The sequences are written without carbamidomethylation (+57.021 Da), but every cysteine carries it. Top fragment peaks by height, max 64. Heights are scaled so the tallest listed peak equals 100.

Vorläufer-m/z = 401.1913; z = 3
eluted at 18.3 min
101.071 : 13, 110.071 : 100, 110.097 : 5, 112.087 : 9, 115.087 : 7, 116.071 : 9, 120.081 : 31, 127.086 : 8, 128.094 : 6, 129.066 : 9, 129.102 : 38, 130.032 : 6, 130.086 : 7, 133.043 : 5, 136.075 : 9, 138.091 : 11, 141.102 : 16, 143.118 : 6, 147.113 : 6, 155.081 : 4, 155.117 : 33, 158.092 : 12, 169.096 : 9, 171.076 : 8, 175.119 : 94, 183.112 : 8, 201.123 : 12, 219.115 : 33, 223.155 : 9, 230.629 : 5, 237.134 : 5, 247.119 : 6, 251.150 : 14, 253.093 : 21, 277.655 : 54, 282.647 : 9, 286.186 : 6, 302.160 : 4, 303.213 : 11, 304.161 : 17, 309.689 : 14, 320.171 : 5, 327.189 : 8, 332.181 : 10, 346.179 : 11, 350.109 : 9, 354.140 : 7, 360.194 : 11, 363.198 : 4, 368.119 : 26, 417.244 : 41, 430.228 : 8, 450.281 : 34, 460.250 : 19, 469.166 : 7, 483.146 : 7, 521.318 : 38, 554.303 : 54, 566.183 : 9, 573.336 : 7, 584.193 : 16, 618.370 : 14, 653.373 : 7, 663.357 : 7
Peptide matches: {"TDHDDPAFKR": "high"}
PTMs: none
Cleavages seen: 7 of 9
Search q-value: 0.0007
Source protein: Cartilage intermediate layer protein 2 (CILP2, Q8IUL8)
Residues: 847-856
Neutral mass: 1200.552 Da
Residues the ladder does not order: T1-H3
Annotation: 110.071 [immonium H]; 112.087 [immonium R-NH3]; 120.081 [immonium F]; 158.092 [y1-NH3]; 175.119 [y1]; 286.186 [y2-NH3]; 303.213 [y2]; 309.689 [y5++]; 354.140 [b3]; 368.119 [DHD internal]; 450.281 [y3]; 469.166 [b4]; 483.146 [DHDD internal]; 521.318 [y4]; 566.183 [b5-H2O]; 584.193 [b5]; 618.370 [y5]

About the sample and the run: Origin (species): Homo sapiens. The sample: material: normal palmar fascia explant tissue; clinical group: normal (carpal tunnel surgery control). Digestion protease: trypsin. These spectra were measured on Q Exactive.